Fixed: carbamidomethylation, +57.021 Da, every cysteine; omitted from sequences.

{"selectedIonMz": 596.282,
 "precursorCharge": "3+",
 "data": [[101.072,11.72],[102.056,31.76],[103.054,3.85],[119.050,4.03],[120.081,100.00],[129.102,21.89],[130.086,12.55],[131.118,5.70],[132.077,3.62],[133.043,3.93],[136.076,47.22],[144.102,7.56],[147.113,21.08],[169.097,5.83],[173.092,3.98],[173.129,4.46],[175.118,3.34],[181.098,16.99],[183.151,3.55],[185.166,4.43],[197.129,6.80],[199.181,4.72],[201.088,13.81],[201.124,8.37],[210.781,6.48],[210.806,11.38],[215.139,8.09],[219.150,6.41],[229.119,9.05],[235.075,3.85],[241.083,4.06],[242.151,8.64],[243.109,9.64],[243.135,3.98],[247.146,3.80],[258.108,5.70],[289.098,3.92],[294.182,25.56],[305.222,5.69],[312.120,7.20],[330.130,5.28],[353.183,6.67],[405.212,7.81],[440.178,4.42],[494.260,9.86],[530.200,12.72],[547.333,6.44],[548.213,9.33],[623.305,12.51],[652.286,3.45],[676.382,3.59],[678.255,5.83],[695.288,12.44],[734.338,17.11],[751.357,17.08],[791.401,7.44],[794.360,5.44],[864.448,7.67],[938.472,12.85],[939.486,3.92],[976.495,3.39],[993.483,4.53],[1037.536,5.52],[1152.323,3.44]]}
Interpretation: NQM[+15.9949]SAFVELQEAEFK (99%)
Elemental formula: C78H119N19O27S | Share of listed intensity explained: 67% | Cleavages seen: 10 of 14 | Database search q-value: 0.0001 | From protein: Isocitrate lyase (iclB, Q0K9J7) | Neutral mass: 1785.824 Da | Order not fixed by the main ion series: N1-Q2, M3-A5, A12-E13
Peak labels: 101.072 [Imm-Q] | 102.056 [Imm-E] | 120.081 [Imm-F] | 129.102 [y(1)-H2O] | 130.086 [y(1)-NH3] | 147.113 [y(1)] | 173.092 [internal-EA-CO] | 201.088 [internal-EA] | 201.124 [internal-VE-CO] | 215.139 [internal-EL-CO] | 219.150 [internal-FV-CO] | 229.119 [internal-VE] | 235.075 [internal-M[+15.9949]S] | 242.151 [internal-LQ] | 243.109 [b(2)] | 243.135 [internal-EL] | 247.146 [internal-FV] | 258.108 [internal-QE] | 294.182 [y(2)] | 312.120 [internal-EAE-H2O] | 330.130 [internal-EAE] | 405.212 [y(3)-H2O] | 494.260 [y(4)] | 530.200 [b(5)-H2O] | 548.213 [b(5)] | 623.305 [y(5)] | 678.255 [b(6)-NH3] | 695.288 [b(6)] | 734.338 [y(6)-NH3] | 751.357 [y(6)] | 794.360 [b(7)] | 864.448 [y(7)] | 993.483 [y(8)]

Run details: In terms of species, the sample is from Cupriavidus necator H16. Conditions of this sample: strain: Re2058/pCB113 (derived from H16); material: promoter pull-down eluate from crude protein extract; medium: mineral salts medium with canola oil and urea; treatment: promoter DNA pull-down. The sample was digested using trypsin. The measurements were made on Q Exactive HF. Peaks come from MaxQuant's processed lists, in which most multiply charged fragments are given as 1+.